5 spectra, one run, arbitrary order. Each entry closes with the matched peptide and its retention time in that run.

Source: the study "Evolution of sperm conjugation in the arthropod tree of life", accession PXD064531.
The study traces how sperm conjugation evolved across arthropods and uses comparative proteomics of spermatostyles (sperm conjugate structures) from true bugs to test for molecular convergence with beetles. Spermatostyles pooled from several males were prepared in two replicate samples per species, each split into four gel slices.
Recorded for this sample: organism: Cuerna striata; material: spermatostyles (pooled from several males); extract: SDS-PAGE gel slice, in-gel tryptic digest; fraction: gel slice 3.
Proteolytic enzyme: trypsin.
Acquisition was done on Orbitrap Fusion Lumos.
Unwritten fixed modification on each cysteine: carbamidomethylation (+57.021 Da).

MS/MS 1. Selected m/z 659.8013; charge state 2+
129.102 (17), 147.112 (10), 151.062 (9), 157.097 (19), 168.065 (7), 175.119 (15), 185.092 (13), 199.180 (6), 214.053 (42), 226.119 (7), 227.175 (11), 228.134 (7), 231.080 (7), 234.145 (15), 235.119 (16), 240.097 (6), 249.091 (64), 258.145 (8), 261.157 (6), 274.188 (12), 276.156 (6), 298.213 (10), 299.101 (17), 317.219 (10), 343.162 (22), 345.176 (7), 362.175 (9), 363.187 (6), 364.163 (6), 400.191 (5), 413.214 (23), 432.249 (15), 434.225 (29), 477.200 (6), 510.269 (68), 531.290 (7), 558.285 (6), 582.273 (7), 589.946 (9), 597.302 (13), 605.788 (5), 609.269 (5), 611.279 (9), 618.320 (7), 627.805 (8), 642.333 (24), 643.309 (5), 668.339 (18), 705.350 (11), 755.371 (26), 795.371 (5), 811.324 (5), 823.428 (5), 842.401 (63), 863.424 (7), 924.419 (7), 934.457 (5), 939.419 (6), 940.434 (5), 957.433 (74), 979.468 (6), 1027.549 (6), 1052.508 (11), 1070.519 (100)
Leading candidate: TM(ox)LDSSASPHEK
Chance of being right: 0.99
Labelled peaks:
129.102 17 y(1)-H2O
147.112 10 y(1)
151.062 9 unknown
157.097 19 unknown
168.065 7 unknown
175.119 15 unknown
185.092 13 b(2)-CH4SO
199.180 6 unknown
214.053 42 unknown
226.119 7 unknown
227.175 11 unknown
228.134 7 unknown
231.080 7 b(2)-H2O
234.145 15 unknown
235.119 16 internal PH
240.097 6 unknown
249.091 64 b(2)
258.145 8 y(2)-H2O
261.157 6 unknown
274.188 12 unknown
276.156 6 y(2)
298.213 10 unknown
299.101 17 unknown
317.219 10 unknown
343.162 22 internal SASP
345.176 7 unknown
362.175 9 b(3)
363.187 6 unknown
364.163 6 internal PHE
400.191 5 unknown
413.214 23 y(3)
432.249 15 unknown
434.225 29 unknown
477.200 6 b(4)
510.269 68 y(4)
531.290 7 unknown
558.285 6 unknown
582.273 7 unknown
589.946 9 unknown
597.302 13 y(5)
605.788 5 unknown
609.269 5 y(11)^2
611.279 9 unknown
618.320 7 unknown
627.805 8 precursor-CH4SO^2
642.333 24 unknown
643.309 5 unknown
668.339 18 y(6)
705.350 11 unknown
755.371 26 y(7)
795.371 5 unknown
811.324 5 unknown
823.428 5 unknown
842.401 63 y(8)
863.424 7 unknown
924.419 7 unknown
934.457 5 unknown
939.419 6 y(9)-H2O
940.434 5 unknown
957.433 74 y(9)
979.468 6 unknown
1027.549 6 unknown
1052.508 11 y(10)-H2O
1070.519 100 y(10)
Probably mixed in: KKDPQSDDEAGTSGEASVR (3+, m/z 659.64): y(1) 175.12, y(2) 274.19, y(6) 618.32, y(7) 705.35, y(9) 863.42, y(10) 934.46
Eluted at 25.0 min

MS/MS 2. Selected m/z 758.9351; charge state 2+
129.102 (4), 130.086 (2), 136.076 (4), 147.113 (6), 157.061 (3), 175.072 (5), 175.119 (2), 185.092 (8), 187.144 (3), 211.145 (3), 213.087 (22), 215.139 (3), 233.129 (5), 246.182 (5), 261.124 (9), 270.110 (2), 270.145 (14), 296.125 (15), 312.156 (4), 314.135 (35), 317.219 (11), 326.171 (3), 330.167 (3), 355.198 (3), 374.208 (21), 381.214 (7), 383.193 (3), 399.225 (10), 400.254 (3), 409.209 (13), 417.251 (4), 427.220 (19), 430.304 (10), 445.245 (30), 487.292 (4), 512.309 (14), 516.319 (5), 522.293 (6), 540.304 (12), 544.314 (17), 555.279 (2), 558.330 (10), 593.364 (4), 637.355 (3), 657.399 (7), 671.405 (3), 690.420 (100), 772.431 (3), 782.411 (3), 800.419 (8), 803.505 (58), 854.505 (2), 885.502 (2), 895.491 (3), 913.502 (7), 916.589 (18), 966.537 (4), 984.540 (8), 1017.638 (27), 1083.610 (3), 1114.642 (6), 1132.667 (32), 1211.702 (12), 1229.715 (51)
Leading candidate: SSLPDTILPYLAVK
Chance of being right: 0.99
Labelled peaks:
129.102 4 y(1)-H2O
130.086 2 y(1)-NH3
136.076 4 imm. Y
147.113 6 y(1)
157.061 3 b(2)-H2O
175.072 5 b(2)
175.119 2 unknown
185.092 8 internal PD-CO
187.144 3 internal TI-CO
211.145 3 internal LP
213.087 22 internal PD
215.139 3 internal TI
233.129 5 internal PY-CO
246.182 5 y(2)
261.124 9 internal PY
270.110 2 unknown
270.145 14 b(3)-H2O
296.125 15 internal PDT-H2O
312.156 4 internal DTI-H2O
314.135 35 internal PDT
317.219 11 y(3)
326.171 3 internal LPD
330.167 3 internal DTI
355.198 3 unknown
374.208 21 internal LPY
381.214 7 unknown
383.193 3 unknown
399.225 10 unknown
400.254 3 unknown
409.209 13 unknown
417.251 4 unknown
427.220 19 internal LPDT
430.304 10 y(4)
445.245 30 internal PYLA
487.292 4 internal ILPY
512.309 14 unknown
516.319 5 unknown
522.293 6 unknown
540.304 12 internal PDTIL
544.314 17 internal PYLAV
555.279 2 unknown
558.330 10 unknown
593.364 4 y(5)
637.355 3 internal PDTILP
657.399 7 unknown
671.405 3 unknown
690.420 100 y(6)
772.431 3 unknown
782.411 3 unknown
800.419 8 unknown
803.505 58 y(7)
854.505 2 unknown
885.502 2 unknown
895.491 3 unknown
913.502 7 unknown
916.589 18 y(8)
966.537 4 unknown
984.540 8 unknown
1017.638 27 y(9)
1083.610 3 unknown
1114.642 6 unknown
1132.667 32 y(10)
1211.702 12 y(11)-H2O
1229.715 51 y(11)
Eluted at 101.7 min

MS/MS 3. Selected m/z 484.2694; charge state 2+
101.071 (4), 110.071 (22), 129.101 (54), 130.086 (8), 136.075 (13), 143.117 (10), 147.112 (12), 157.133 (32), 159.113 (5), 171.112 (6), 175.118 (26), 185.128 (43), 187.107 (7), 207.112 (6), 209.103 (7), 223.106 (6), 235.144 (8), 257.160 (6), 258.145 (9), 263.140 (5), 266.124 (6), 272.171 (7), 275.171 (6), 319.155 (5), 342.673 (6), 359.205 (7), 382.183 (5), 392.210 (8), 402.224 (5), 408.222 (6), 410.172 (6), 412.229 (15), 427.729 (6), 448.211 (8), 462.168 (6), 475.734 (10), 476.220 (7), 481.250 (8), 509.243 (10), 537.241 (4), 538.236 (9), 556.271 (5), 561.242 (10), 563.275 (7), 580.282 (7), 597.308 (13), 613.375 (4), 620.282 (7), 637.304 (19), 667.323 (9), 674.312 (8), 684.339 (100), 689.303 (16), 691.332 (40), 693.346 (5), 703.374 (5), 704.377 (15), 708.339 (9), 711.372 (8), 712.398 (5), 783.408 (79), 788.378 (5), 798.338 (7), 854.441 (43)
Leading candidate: LAVSNAHQK
Chance of being right: 0.99
Labelled peaks:
101.071 4 imm. Q
110.071 22 imm. H
129.101 54 y(1)-H2O
130.086 8 y(1)-NH3
136.075 13 unknown
143.117 10 internal AV-CO
147.112 12 y(1)
157.133 32 a(2)
159.113 5 internal VS-CO
171.112 6 internal AV
175.118 26 unknown
185.128 43 b(2)
187.107 7 internal VS
207.112 6 unknown
209.103 7 internal AH
223.106 6 unknown
235.144 8 unknown
257.160 6 y(2)-H2O
258.145 9 y(2)-NH3
263.140 5 unknown
266.124 6 internal HQ
272.171 7 unknown
275.171 6 y(2)
319.155 5 unknown
342.673 6 y(6)^2
359.205 7 unknown
382.183 5 unknown
392.210 8 y(7)^2
402.224 5 unknown
408.222 6 unknown
410.172 6 unknown
412.229 15 y(3)
427.729 6 y(8)^2
448.211 8 unknown
462.168 6 unknown
475.734 10 unknown
476.220 7 unknown
481.250 8 unknown
509.243 10 unknown
537.241 4 unknown
538.236 9 unknown
556.271 5 unknown
561.242 10 unknown
563.275 7 unknown
580.282 7 y(5)-NH3
597.308 13 y(5)
613.375 4 unknown
620.282 7 unknown
637.304 19 unknown
667.323 9 unknown
674.312 8 unknown
684.339 100 y(6)
689.303 16 unknown
691.332 40 unknown
693.346 5 unknown
703.374 5 unknown
704.377 15 unknown
708.339 9 unknown
711.372 8 unknown
712.398 5 unknown
783.408 79 y(7)
788.378 5 unknown
798.338 7 unknown
854.441 43 y(8)
Eluted at 20.3 min

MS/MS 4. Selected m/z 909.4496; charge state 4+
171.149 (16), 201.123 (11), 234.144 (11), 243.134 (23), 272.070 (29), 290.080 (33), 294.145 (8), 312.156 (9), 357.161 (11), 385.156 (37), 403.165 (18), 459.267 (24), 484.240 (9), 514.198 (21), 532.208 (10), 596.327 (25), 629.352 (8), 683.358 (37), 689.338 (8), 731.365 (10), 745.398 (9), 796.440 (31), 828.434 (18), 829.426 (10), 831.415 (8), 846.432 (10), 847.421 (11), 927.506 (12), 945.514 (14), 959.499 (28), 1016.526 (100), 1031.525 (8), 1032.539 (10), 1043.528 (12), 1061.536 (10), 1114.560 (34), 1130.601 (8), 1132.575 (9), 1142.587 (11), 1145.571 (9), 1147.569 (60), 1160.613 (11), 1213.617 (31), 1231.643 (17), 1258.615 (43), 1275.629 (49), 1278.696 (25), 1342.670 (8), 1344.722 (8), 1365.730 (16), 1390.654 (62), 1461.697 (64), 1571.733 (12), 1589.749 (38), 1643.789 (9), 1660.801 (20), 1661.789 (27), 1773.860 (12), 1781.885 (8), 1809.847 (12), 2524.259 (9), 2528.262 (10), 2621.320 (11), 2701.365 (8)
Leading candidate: ECLEVAGASPPHAASLATVLAQADQMGYLSHGLNR
Chance of being right: 0.99
Labelled peaks:
171.149 16 unknown
201.123 11 internal SL
234.144 11 unknown
243.134 23 internal LE
272.070 29 b(2)-H2O
290.080 33 b(2)
294.145 8 unknown
312.156 9 unknown
357.161 11 unknown
385.156 37 b(3)-H2O
403.165 18 b(3)
459.267 24 y(4)
484.240 9 unknown
514.198 21 b(4)-H2O
532.208 10 b(4)
596.327 25 y(5)
629.352 8 unknown
683.358 37 y(6)
689.338 8 unknown
731.365 10 unknown
745.398 9 unknown
796.440 31 y(7)
828.434 18 unknown
829.426 10 unknown
831.415 8 unknown
846.432 10 unknown
847.421 11 unknown
927.506 12 unknown
945.514 14 unknown
959.499 28 y(8)
1016.526 100 y(9)
1031.525 8 unknown
1032.539 10 unknown
1043.528 12 unknown
1061.536 10 unknown
1114.560 34 b(23)-NH3^2
1130.601 8 unknown
1132.575 9 unknown
1142.587 11 unknown
1145.571 9 unknown
1147.569 60 y(10)
1160.613 11 unknown
1213.617 31 unknown
1231.643 17 unknown
1258.615 43 y(11)-NH3
1275.629 49 y(11)
1278.696 25 unknown
1342.670 8 unknown
1344.722 8 unknown
1365.730 16 unknown
1390.654 62 b(14)
1461.697 64 y(13)
1571.733 12 y(14)-H2O
1589.749 38 y(14)
1643.789 9 b(17)-H2O
1660.801 20 y(15)
1661.789 27 b(17)
1773.860 12 y(16)
1781.885 8 unknown
1809.847 12 unknown
2524.259 9 y(24)
2528.262 10 unknown
2621.320 11 y(25)
2701.365 8 y(26)-NH3
Eluted at 99.3 min

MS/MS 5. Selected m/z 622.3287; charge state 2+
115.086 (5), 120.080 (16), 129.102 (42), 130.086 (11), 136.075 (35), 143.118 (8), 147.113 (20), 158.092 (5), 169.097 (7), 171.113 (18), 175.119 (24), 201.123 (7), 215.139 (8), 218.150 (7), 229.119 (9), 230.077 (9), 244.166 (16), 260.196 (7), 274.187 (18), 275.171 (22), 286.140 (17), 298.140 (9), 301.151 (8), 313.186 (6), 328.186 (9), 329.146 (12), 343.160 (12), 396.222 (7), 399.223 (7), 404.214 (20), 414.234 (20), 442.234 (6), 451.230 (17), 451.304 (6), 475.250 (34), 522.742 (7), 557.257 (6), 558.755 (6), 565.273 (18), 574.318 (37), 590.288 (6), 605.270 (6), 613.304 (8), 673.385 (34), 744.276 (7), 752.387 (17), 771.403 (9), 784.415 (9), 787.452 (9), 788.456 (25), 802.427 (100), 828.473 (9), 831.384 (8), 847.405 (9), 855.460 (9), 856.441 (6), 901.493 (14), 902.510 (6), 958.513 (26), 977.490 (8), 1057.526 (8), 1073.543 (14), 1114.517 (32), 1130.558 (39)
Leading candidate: LGDGVEVVAEGAK
Chance of being right: 0.99
Labelled peaks:
115.086 5 unknown
120.080 16 unknown
129.102 42 y(1)-H2O
130.086 11 y(1)-NH3
136.075 35 unknown
143.118 8 a(2)
147.113 20 y(1)
158.092 5 unknown
169.097 7 unknown
171.113 18 b(2)
175.119 24 unknown
201.123 7 y(2)-NH3
215.139 8 unknown
218.150 7 y(2)
229.119 9 internal VE
230.077 9 internal GDG
244.166 16 unknown
260.196 7 unknown
274.187 18 unknown
275.171 22 y(3)
286.140 17 b(3)
298.140 9 unknown
301.151 8 unknown
313.186 6 unknown
328.186 9 y(7)-H2O^2
329.146 12 internal GDGV
343.160 12 b(4)
396.222 7 unknown
399.223 7 internal EVVA
404.214 20 y(4)
414.234 20 a(5)
442.234 6 b(5)
451.230 17 unknown
451.304 6 unknown
475.250 34 y(5)
522.742 7 unknown
557.257 6 unknown
558.755 6 unknown
565.273 18 unknown
574.318 37 y(6)
590.288 6 unknown
605.270 6 unknown
613.304 8 unknown
673.385 34 y(7)
744.276 7 unknown
752.387 17 unknown
771.403 9 unknown
784.415 9 y(8)-H2O
787.452 9 unknown
788.456 25 unknown
802.427 100 y(8)
828.473 9 unknown
831.384 8 unknown
847.405 9 unknown
855.460 9 unknown
856.441 6 unknown
901.493 14 y(9)
902.510 6 unknown
958.513 26 y(10)
977.490 8 unknown
1057.526 8 unknown
1073.543 14 y(11)
1114.517 32 unknown
1130.558 39 y(12)
Eluted at 57.9 min